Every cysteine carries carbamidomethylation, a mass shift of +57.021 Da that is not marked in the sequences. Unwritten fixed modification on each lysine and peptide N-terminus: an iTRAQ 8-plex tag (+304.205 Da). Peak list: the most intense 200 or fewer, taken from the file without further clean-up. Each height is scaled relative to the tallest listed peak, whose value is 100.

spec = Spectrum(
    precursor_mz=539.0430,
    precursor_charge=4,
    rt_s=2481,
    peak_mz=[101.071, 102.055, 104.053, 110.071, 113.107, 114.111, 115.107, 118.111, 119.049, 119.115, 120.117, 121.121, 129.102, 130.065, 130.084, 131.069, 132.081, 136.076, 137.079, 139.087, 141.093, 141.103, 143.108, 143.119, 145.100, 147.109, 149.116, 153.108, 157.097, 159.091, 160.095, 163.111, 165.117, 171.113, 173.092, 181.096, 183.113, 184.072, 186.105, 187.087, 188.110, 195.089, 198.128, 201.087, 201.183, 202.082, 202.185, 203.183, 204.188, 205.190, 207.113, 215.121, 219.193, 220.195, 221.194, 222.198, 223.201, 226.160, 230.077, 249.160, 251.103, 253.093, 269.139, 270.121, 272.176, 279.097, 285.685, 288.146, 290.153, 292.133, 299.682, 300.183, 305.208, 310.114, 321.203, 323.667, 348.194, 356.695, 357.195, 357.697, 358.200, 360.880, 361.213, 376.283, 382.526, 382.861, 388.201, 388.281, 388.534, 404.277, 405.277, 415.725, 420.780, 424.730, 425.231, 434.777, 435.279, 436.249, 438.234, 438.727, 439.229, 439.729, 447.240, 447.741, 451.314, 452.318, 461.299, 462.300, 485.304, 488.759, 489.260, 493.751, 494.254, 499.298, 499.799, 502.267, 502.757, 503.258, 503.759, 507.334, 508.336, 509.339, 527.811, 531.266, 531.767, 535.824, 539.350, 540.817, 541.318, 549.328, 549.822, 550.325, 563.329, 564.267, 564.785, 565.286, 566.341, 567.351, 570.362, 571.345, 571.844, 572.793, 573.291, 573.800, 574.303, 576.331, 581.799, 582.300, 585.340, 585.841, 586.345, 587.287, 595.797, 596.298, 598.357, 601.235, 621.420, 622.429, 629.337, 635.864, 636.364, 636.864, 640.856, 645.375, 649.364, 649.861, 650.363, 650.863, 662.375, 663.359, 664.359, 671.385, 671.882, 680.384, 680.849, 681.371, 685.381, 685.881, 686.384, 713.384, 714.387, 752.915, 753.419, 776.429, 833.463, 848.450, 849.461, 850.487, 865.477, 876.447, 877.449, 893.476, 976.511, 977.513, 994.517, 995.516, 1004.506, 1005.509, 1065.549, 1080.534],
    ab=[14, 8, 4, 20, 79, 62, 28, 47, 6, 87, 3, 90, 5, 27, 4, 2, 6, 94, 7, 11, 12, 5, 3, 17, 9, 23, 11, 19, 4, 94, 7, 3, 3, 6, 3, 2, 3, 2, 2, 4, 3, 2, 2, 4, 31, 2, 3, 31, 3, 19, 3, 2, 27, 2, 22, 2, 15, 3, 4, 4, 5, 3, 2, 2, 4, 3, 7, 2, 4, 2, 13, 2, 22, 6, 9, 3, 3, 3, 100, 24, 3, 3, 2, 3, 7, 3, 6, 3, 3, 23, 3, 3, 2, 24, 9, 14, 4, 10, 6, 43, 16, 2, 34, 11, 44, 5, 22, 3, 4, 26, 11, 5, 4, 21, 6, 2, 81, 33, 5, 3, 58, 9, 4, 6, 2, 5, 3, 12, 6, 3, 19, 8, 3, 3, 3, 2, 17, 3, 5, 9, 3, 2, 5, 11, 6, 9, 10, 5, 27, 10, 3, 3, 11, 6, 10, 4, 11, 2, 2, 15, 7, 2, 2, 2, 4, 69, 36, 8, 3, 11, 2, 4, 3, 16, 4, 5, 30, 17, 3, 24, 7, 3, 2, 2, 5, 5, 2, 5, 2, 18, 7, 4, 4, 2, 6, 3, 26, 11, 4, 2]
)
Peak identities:
101.07: immonium Q
110.07: immonium H
113.11: tag reporter
114.11: tag reporter
115.11: tag reporter
118.11: tag reporter
119.12: tag reporter
120.12: tag reporter
121.12: tag reporter
136.08: immonium Y
137.08: immonium Y isotope
159.09: immonium W
160.10: immonium W isotope
171.11: int(IG)
202.08: int(ND-CO)
226.16: y1++
230.08: int(ND)
251.10: int(DY-CO)
253.09: int(HD)
279.10: int(DY)
299.68: b3++
300.18: b3++ isotope
305.21: tag ion
310.11: int(GHD)
348.19: b4-H2O++
357.20: b4++
357.70: b4++ isotope
358.20: b4++ 2nd isotope
376.28: a1
404.28: b1
405.28: b1 isotope
438.73: b5++
439.23: b5++ isotope
439.73: b5++ 2nd isotope
451.31: y1
452.32: y1 isotope
461.30: b2
462.30: b2 isotope
493.75: b6-H2O++
494.25: b6-H2O++ isotope
502.76: b6++
503.26: b6++ isotope
503.76: b6++ 2nd isotope
566.34: y2
570.36: a3
587.29: b7-NH3++
595.80: b7++
596.30: b7++ isotope
598.36: b3
662.38: y3-H2O
663.36: y3-NH3
664.36: y3-NH3 isotope
680.38: y3
680.85: b9++
713.38: b4
714.39: b4 isotope
833.46: y5-NH3
848.45: a5
849.46: a5 isotope
850.49: y5
876.45: b5
877.45: b5 isotope
976.51: a6
977.51: a6 isotope
1004.51: b6
1005.51: b6 isotope
ID: VGHDYQWIGLNDK [very strong]
Precursor mass error: -4.5 ppm
Matched intensity: 54%
Bond coverage: 12 of 12
Neutral mass: 2152.143 Da

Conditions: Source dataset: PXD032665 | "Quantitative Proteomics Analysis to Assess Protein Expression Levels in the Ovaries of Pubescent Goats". The sample was obtained from Capra hircus. Ovarian proteins extracted, trypsin digested, iTRAQ labelled and pooled; Easy-nLC 1200 C18 nano-LC (60 min gradient) coupled to Orbitrap Exploris 480, nano-ESI positive, data-dependent acquisition with HCD. Sample details: strain: Anhui white goat; material: ovary; itraq mix: prepubertal and pubertal ovaries. Protein digestion was performed with trypsin.